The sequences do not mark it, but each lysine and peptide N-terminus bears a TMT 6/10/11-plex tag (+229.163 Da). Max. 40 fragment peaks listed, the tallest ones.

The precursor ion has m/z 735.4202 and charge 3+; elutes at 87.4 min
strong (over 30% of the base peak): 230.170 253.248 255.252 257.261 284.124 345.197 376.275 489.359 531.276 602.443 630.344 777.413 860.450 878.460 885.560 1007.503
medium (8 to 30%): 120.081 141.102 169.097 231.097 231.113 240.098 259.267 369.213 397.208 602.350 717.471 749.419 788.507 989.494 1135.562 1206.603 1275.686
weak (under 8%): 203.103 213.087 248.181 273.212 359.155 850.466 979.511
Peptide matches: no peptide assigned

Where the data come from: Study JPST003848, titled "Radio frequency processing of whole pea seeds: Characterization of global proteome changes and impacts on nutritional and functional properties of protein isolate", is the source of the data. The analysed material came from Lathyrus oleraceus subsp. oleraceus. The sample: material: seed protein isolate. Proteolytic enzyme: trypsin. Data were collected on Q Exactive.